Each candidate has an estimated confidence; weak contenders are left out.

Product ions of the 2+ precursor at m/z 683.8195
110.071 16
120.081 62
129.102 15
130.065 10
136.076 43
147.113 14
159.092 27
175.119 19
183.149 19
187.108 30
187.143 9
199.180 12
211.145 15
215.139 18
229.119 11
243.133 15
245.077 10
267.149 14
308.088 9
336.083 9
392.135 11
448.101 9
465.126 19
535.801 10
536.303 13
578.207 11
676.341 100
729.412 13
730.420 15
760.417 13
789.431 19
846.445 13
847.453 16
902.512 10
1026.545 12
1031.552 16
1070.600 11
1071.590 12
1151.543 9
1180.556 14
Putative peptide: WC(+45.99)ELIPGAEFR (confidence 0.99)
PTMs: methylthio (MMTS) blocking on C2 | Calculated monoisotopic mass: 1365.6210 Da | Precursor error: +2.5 ppm | Intensity explained: 53% | Observed mass: 1365.624 Da | Stretches of unproven order: P6-F10
Ion assignments:
175.119	y1
676.341	y6
789.431	y7
902.512	y8
1031.552	y9
1180.556	y10
336.083	b2
465.126	b3
578.207	b4
308.088	a2
183.149	internal-IP-CO
211.145	internal-IP
215.139	internal-EL-CO
243.133	internal-EL
120.081	imm. F
159.092	imm. W

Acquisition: The origin of the sample is Rattus norvegicus. Cleavage enzyme: trypsin. Precursors were fragmented using HCD; instrument: Orbitrap Exploris 480.